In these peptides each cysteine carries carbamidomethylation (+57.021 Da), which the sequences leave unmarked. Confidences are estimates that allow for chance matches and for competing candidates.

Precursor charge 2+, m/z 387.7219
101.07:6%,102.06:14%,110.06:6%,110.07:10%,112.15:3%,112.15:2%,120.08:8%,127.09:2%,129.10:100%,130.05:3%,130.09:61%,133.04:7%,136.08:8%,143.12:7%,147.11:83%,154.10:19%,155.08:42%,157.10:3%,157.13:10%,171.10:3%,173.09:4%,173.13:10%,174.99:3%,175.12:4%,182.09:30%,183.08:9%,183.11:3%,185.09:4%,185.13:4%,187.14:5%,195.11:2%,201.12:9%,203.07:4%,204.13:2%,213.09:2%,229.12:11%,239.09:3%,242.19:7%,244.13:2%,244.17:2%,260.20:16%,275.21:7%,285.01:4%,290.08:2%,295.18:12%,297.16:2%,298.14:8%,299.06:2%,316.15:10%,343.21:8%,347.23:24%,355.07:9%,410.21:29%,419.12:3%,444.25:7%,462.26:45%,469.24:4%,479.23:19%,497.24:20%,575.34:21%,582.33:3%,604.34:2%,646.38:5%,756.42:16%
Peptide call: QALDSLK
Conf.: confident, 99%
PTMs: none | Chemical formula: C33H59N9O12 | Theoretical neutral mass: 773.4283 Da | Error: +1.2 ppm | Intensity explained: 68% | Residues the ladder does not order: none
Explained peaks: a1 at 101.07, y1-H2O at 129.10, y1-NH3 at 130.09, y1 at 147.11, internal-AL-CO at 157.13, internal-SL-CO at 173.13, b2-H2O at 182.09, b2-NH3 at 183.08, internal-SL-H2O at 183.11, internal-AL at 185.13, internal-SL at 201.12, internal-DS at 203.07, internal-LD at 229.12, y2-H2O at 242.19, y2 at 260.20, b3-H2O at 295.18, internal-LDS-H2O at 298.14, internal-LDS at 316.15, y3 at 347.23, b4-H2O at 410.21, y4-H2O at 444.25, y4 at 462.26, b5-H2O at 497.24, y5 at 575.34, y6 at 646.38

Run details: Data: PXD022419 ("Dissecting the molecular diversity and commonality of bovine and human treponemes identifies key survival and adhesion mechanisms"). Recorded for this sample: organism: Treponema pedis; material: cell pellet. The peptides result from digestion with trypsin. Data acquired on Q Exactive.